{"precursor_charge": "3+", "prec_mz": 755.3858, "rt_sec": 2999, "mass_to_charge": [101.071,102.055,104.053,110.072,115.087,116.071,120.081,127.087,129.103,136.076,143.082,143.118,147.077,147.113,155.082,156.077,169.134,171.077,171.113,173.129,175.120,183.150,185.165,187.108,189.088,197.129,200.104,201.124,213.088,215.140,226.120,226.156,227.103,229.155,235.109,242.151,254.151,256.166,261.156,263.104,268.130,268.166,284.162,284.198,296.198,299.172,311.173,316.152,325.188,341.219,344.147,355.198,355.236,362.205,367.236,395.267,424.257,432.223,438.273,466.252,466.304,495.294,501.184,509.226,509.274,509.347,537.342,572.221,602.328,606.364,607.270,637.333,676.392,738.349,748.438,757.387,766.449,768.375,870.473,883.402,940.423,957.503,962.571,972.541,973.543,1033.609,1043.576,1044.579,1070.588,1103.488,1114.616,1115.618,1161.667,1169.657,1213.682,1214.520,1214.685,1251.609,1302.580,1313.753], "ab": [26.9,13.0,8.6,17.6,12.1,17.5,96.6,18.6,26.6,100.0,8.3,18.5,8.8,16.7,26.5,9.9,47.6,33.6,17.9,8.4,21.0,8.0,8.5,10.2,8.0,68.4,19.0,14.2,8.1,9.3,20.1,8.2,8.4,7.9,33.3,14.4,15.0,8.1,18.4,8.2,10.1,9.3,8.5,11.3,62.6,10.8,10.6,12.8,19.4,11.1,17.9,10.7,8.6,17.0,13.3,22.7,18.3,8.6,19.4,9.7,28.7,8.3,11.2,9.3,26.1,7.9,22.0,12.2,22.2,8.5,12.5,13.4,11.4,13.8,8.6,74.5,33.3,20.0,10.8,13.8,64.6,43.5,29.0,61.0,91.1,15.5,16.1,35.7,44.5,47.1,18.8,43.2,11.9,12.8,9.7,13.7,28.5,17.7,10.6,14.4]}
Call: IGIAGPVTGPVAQYGDMQFTGGK
Chance of being right: 99%
Modified residues: none
Molecular formula: C101H158N26O31S
Share of listed intensity explained: 37%
Bond coverage: 15 of 22
Neutral mass: 2263.136 Da
Explained peaks: Y immonium = 136.076, F immonium = 120.081, y9+ = 940.423, y10+ = 1103.488, b9+ = 766.449, b11+ = 962.571, Q immonium = 101.071, y1-H2O+ = 129.103, y5+ = 509.274, internal AGP = 226.120, y7+ = 768.375, internal AGPV = 325.188, a2+ = 143.118, y3+ = 261.156, b2+ = 171.113, y4+ = 362.205, y1+ = 147.113, b12+ = 1033.609, internal GPV = 254.151, internal GIA = 242.151, y8+ = 883.402, y11-NH3+ = 1214.520, y6+ = 637.333, y11-H2O++ = 607.270, b13+ = 1161.667, b3+ = 284.198, internal VAQ = 299.172, internal GPVT = 355.198, y12+ = 1302.580, y2-NH3+ = 187.108, internal PVA = 268.166, M immonium = 104.053, b4+ = 355.236, b9-H2O+ = 748.438

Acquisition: Digestion of the proteins employed trypsin. The spectra come from Orbitrap Exploris 480, and fragmentation was by HCD.